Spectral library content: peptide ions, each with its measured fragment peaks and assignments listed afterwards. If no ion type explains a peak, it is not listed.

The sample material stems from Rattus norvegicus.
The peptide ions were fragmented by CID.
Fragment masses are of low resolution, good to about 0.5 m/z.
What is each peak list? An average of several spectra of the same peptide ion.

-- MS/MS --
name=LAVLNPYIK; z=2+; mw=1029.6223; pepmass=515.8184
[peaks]
• 147.13 1 <y1>
• 157.17 10 <a2>
• 185.17 26 <b2>
• 260.23 5 <y2>
• 261.13 9 <y4 2+>
• 284.23 15 <b3>
• 369.33 3 <a4>
• 374.23 11 <y6 2+>
• 397.33 5 <b4>
• 520.37 50 <y4>
• 634.40 49 <y5>
• 747.50 74 <y6>
• 846.60 100 <y7>
• 917.60 36 <y8>
Probability: 99%

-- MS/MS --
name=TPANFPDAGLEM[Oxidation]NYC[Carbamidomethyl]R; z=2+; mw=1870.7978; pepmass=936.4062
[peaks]
• 171.10 3 <a2>
• 175.13 1 <y1>
• 199.10 3 <b2>
• 252.13 4 <b3-H2O>
• 270.13 6 <b3>
• 335.17 3 <y2>
• 367.17 4 <b4-NH3>
• 384.20 16 <b4>
• 503.23 17 <a5>
• 513.23 11 <b5-H2O>
• 531.27 22 <b5>
• 612.27 4 <y4>
• 1058.37 15 <y8>
• 1129.43 17 <y9>
• 1341.57 100 <y11>
• 1488.60 17 <y12>
Probability: 99%

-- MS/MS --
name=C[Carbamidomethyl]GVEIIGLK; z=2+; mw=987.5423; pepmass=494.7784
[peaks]
• 129.13 8 <y1-H2O>
• 133.07 6 <a1>
• 147.13 17 <y1>
• 190.10 11 <a2>
• 201.07 18 <b2-NH3>
• 218.10 44 <b2>
• 242.23 4 <y2-H2O>
• 243.17 10 <y2-NH3>
• 260.23 14 <y2>
• 289.17 15 <a3>
• 317.23 100 <y3 or b3>
• 413.30 16 <y4-NH3>
• 418.27 3 <a4>
• 428.23 14 <b4-H2O>
• 430.37 62 <y4>
• 446.23 18 <b4>
• 485.83 14 <precursor-H2O 2+>
• 526.40 6 <y5-NH3>
• 531.33 6 <a5>
• 543.47 42 <y5>
• 559.33 7 <b5>
• 672.50 79 <y6>
• 771.60 47 <y7>
• 810.57 3 <y8-H2O>
• 828.63 52 <y8>
Probability: 99%

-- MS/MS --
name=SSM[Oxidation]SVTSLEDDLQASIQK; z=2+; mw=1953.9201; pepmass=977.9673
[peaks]
• 258.13 7 <y2-NH3>
• 304.13 6 <b3-H2O>
• 322.13 9 <b3>
• 391.13 23 <b4-H2O>
• 409.17 13 <b4>
• 475.27 22 <y4>
• 490.17 24 <b5-H2O>
• 508.17 6 <b5>
• 546.33 32 <y5>
• 581.23 5 <a6>
• 591.23 11 <b6-H2O>
• 609.23 9 <b6>
• 630.27 3 <y11 2+>
• 674.37 15 <y6>
• 678.27 7 <b7-H2O>
• 696.23 4 <b7>
• 791.40 10 <b8-H2O>
• 902.50 28 <y8>
• 1146.50 50 <y10>
• 1346.60 43 <y12>
• 1447.63 100 <y13>
Probability: 99%

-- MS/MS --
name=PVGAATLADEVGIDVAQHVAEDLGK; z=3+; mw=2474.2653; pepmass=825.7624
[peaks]
• 169.17 11 <a2>
• 197.17 11 <b2>
• 204.17 2 <y2>
• 254.20 6 <b3>
• 297.17 4 <a4>
• 317.27 9 <y3>
• 325.23 11 <b4>
• 368.27 3 <a5>
• 396.30 11 <b5>
• 432.27 7 <y4>
• 479.30 5 <b6-H2O>
• 497.30 6 <b6>
• 534.33 3 <y10 2+>
• 561.37 2 <y5>
• 592.43 5 <b7-H2O>
• 610.43 3 <b7>
• 632.40 8 <y6>
• 681.43 4 <b8>
• 726.43 9 <y14 2+>
• 731.43 6 <y7>
• 775.97 5 <y15 2+>
• 868.53 9 <y8>
• 933.50 36 <y18 2+>
• 1040.60 29 <y20 2+>
• 1067.60 15 <y10>
• 1076.10 33 <y21 2+>
• 1140.13 100 <y23 2+>
• 1189.73 10 <y24 2+>
• 1281.83 8 <y12>
• 1309.80 8 <b14>
• 1451.90 14 <y14>
Probability: 99%